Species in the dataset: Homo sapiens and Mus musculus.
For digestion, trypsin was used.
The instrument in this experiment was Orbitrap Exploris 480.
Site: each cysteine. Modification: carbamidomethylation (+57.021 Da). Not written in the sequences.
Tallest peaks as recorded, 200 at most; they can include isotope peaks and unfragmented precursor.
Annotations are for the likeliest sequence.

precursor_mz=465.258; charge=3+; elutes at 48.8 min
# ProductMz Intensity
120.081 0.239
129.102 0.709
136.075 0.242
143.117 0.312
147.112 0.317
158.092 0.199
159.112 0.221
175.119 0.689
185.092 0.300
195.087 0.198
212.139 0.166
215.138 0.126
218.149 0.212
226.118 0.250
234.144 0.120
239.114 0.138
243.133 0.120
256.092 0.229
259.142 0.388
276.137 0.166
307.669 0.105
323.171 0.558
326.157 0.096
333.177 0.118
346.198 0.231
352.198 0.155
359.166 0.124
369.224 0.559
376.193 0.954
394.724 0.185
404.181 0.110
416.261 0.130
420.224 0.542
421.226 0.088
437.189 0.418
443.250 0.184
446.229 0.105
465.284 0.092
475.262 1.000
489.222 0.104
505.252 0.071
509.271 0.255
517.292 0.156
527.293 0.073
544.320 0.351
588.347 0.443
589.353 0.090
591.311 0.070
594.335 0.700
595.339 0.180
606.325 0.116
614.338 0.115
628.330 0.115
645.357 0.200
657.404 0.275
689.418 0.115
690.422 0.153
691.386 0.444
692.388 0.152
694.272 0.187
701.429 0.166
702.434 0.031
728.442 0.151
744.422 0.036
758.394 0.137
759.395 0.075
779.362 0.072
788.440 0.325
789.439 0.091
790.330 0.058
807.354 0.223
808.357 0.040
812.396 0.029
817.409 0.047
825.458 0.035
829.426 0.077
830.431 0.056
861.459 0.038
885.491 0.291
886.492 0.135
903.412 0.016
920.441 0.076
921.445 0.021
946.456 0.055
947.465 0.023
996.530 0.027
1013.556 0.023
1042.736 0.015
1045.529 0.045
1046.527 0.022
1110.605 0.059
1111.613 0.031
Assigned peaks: 594.335 is y5, 175.119 is y1, 369.224 is y3, 323.171 is int. PPQ, 420.224 is int. PPQP, 691.386 is y6, 788.440 is y7, 885.491 is y8, 509.271 is b5, 346.198 is y6++, 159.112 is a2, 158.092 is y1-NH3, 394.724 is y7++, 443.250 is y8++, 595.339 is y5 13C, 352.198 is y3-NH3, 692.388 is y6 13C, 886.492 is y8 13C, 606.325 is b6, 789.439 is y7 13C, 421.226 is int. PPQP 13C, 1110.605 is y10, 1111.613 is y10 13C, 996.530 is y9-NH3, 1013.556 is y9
Candidates:
#1 VSPPQPPPPQPPR: confident
Monoisotopic mass: 1392.7514 Da
Share of listed intensity explained: 36%
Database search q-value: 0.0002
From protein: Isoform 5 of Splicing factor 1 (SF1, Q15637-5)
Location: 111-123
Precursor neutral mass: 1392.752 Da
Residues whose order the peaks leave open: V1-P3, P9-Q10
Further peaks fit a co-eluting peptide: GHNQPCLLVGSGR/3 at m/z 465.57, with 195.087 is b2, 376.193 is y4, 437.189 is b4, 475.262 is y5, 588.347 is y6, 694.272 is b6, 701.429 is y7, 807.354 is b7, 861.459 is y8, 920.441 is b8